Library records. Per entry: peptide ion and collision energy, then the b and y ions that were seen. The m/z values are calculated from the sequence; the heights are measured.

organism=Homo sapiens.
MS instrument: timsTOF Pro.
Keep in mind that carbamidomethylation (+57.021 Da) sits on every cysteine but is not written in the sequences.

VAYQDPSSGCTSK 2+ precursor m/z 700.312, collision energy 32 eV
335.193	60	y3
577.262	41	b5
726.309	29	y7
823.361	100	y8
938.388	58	y9
1066.447	69	y10
1229.510	54	y11

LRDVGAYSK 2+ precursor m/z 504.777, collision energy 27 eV
468.245	49	y4
541.309	27	b5
612.346	95	b6
739.362	49	y7
775.410	41	b7
862.442	47	b8
895.463	100	y8

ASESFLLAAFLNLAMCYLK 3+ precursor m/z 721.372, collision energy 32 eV
375.151	60	b4
423.260	100	y3
583.291	58	y4
636.828	92	y10^2
714.331	76	y5
748.388	76	b7
785.368	78	y6
819.425	55	b8
890.462	65	b9
894.483	75	y15^2
898.453	63	y7
1012.495	23	y8
1037.530	38	b10
1125.579	48	y9
1377.741	74	b13

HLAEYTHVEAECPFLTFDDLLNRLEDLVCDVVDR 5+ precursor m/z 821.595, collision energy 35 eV
251.150	81	b2
431.708	34	y7^2
476.238	52	b8^2
488.283	67	y4
540.759	73	b9^2
576.278	79	b10^2
603.310	50	y5
640.799	63	b11^2
720.814	100	b12^2
763.340	41	y6
769.341	41	b13^2
801.899	89	y13^2
842.875	96	b14^2
858.441	51	y14^2
862.409	46	y7
949.941	74	b16^2
951.468	51	b8
975.493	52	y8
1030.010	42	y17^2
1090.520	33	y9
1103.544	63	y18^2
1154.068	62	y19^2
1210.610	55	y20^2
1280.591	65	b11
1284.144	19	y21^2

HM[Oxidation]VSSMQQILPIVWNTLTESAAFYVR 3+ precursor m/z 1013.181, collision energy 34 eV
437.251	78	y3
634.810	100	b11^2
655.356	46	y5
686.349	86	y12^2
740.886	92	b13^2
813.425	49	y7
890.947	100	b15^2
945.392	38	b8
1043.516	64	y9

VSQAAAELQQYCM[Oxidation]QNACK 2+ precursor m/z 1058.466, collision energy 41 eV
378.181	85	y3
386.203	35	b4
457.241	57	b5
492.223	100	y4
528.278	44	b6
620.282	17	y5
657.320	28	b7
767.317	28	y6
927.348	43	y7

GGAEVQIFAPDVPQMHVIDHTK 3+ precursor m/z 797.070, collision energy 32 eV
315.130	80	b4
385.219	36	y3
414.198	100	b5
500.246	42	y4
542.257	22	b6
603.308	37	y10^2
613.330	4	y5
652.843	54	y11^2
655.341	83	b7
710.356	5	y12^2
712.399	14	y6
758.882	66	y13^2
794.401	45	y14^2
802.409	54	b8
849.458	21	y7
867.935	40	y15^2
873.446	52	b9
924.477	34	y16^2
980.498	21	y8
988.507	63	y17^2
1038.041	63	y18^2
1184.595	25	b12
1205.609	32	y10

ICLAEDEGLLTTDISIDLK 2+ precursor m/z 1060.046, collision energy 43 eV
375.224	63	y3
575.340	59	y5
587.286	75	b5
702.313	100	b6
831.355	37	b7
888.377	86	b8
1005.546	53	y9
1114.545	72	b10
1118.630	47	y10

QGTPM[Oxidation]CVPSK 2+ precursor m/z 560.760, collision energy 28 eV
234.145	70	y2
287.135	50	b3
331.198	94	y3
430.266	100	y4
531.223	24	b5
590.297	45	y5
691.254	6	b6
737.332	37	y6
790.322	37	b7
834.385	30	y7
935.432	42	y8
992.454	34	y9

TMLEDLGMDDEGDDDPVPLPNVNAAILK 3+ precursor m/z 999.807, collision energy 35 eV
233.095	14	b2
260.197	22	y2
346.180	28	b3
373.281	21	y3
470.285	24	y9^2
475.222	12	b4
515.355	19	y5
526.827	16	y10^2
575.353	100	y11^2
590.249	15	b5
624.887	17	y12^2
629.398	8	y6
673.414	21	y13^2
703.333	23	b6
728.466	19	y7
730.927	18	y14^2
760.355	14	b7
842.509	15	y8
874.465	19	y17^2
891.395	13	b8
939.562	43	y9
996.500	15	y19^2
1006.422	10	b9
1052.646	8	y10
1054.013	9	y20^2
1121.449	8	b10
1149.699	34	y11
1204.586	23	y23^2
1250.492	10	b11
1262.100	20	y24^2
1307.513	8	b12
1652.594	11	b15

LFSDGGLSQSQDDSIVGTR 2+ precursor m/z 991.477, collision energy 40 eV
333.188	76	y3
432.257	90	y4
463.219	77	b4
545.341	28	y5
577.262	68	b6
632.373	51	y6
690.346	19	b7
747.400	34	y7
777.378	51	b8
862.427	41	y8
905.436	47	b9
990.485	19	y9
992.468	100	b10
1077.517	94	y10
1205.576	29	y11
1292.608	26	y12
1649.765	45	b16